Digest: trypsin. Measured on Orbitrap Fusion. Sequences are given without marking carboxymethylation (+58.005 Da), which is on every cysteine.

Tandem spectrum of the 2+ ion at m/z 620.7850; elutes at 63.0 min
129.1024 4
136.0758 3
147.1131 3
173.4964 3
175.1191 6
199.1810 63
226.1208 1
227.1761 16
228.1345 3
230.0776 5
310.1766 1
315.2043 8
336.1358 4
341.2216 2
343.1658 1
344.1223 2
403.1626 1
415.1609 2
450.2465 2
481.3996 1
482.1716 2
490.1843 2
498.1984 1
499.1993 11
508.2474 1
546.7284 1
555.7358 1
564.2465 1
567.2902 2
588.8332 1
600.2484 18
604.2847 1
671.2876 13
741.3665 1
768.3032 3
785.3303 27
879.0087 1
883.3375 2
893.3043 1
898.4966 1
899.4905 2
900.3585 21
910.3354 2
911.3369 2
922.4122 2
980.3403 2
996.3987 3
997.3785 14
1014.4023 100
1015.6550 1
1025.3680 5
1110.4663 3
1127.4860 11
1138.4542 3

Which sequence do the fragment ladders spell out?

Precursor m/z = 620.7850, charge = 2+, neutral mass = 1239.555 Da.

For the y series, read from the C-terminus and start from water plus a proton (19.018):
y1 175.1191: +156.1013 = R
y2 336.1358: +161.0167 = C(+58.01)
y3 499.1993: +163.0635 = Y
y4 600.2484: +101.0491 = T
y5 671.2876: +71.0392 = A
y6 785.3303: +114.0427 = N
y7 900.3585: +115.0282 = D
y8 1014.4023: +114.0438 = N
y9 1127.4860: +113.0837 = L/I
Last y ion to whole peptide (MH+): 113.08 = L/I

Reading from the N-terminal end, the b series starts at a proton (1.007):
b2 227.1761: +226.1688 = possibly L/I + L/I
b3 341.2216: +114.0455 = N

The peptide comes out as IINDNATYCR, calculated mass 1239.555 Da. The ladders do not distinguish L from I.

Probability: 99%
Fragment matches:
175.1191,y1
336.1358,y2
499.1993,y3
600.2484,y4
671.2876,y5
785.3303,y6
900.3585,y7
1014.4023,y8
1127.4860,y9
564.2465,y9(2+)
227.1761,b2
341.2216,b3
482.1716,y3-17
768.3032,y6-17
883.3375,y7-17
996.3987,y8-18
997.3785,y8-17
1110.4663,y9-17
555.7358,y9-17(2+)
199.1810,a2
228.1345,int. IN
230.0776,int. ND
343.1658,int. IND
344.1223,int. NDN
415.1609,int. NDNA
136.0758,Y immonium